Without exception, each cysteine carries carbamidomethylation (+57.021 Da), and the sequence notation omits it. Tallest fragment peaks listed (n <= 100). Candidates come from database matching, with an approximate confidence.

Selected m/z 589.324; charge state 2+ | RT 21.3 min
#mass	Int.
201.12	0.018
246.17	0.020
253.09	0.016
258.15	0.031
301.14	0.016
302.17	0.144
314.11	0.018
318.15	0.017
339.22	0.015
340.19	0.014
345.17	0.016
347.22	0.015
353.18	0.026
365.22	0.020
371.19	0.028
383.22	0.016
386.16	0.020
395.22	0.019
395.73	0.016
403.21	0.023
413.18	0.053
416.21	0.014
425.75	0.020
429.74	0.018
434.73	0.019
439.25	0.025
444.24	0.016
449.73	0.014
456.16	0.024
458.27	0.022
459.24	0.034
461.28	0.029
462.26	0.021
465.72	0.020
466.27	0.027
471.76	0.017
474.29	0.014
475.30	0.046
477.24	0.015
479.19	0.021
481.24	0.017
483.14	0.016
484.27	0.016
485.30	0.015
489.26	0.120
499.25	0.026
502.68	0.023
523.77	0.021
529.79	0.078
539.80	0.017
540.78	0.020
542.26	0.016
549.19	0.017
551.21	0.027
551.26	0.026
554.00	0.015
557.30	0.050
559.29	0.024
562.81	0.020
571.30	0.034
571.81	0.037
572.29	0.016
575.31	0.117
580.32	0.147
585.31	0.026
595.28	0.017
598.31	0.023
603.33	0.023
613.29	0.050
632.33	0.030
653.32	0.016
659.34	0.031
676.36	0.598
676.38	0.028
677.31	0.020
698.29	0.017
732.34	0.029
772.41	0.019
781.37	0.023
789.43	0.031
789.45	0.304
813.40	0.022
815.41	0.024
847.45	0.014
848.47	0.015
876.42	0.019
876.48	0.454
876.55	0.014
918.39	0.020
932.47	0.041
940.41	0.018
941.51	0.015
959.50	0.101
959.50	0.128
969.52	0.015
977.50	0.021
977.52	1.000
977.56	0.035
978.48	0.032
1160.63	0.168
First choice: TVTSLTNNTVK 0.99
Explained intensity: 64%
Cleavages seen: 7 of 10
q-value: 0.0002
Organism: Caulobacter vibrioides
Precursor neutral mass: 1176.633 Da
Assigned peaks: 977.52: y9+, 676.36: y6+, 876.48: y8+, 789.45: y7+, 580.32: parent-H2O++, 302.17: b3+, 959.50: y9-H2O+, 489.26: y9++, 575.31: y5+, 529.79: y10-H2O++, 557.30: y5-H2O+, 932.47: b9+, 659.34: y6-NH3+, 371.19: b4-H2O+, 603.33: b6+, 813.40: b8-H2O+, 772.41: y7-NH3+, 429.74: y8-H2O++, 201.12: b2+, 484.27: b5-H2O+, 347.22: y3+, 416.21: internal-SLTN

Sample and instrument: The sample was taken from Caulobacter vibrioides NA1000. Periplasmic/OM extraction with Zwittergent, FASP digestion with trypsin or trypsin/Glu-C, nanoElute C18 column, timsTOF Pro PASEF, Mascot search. Experimental condition: strain: NA1000; medium: PYE. Enzyme used for proteolysis: trypsin. Instrument: timsTOF Pro.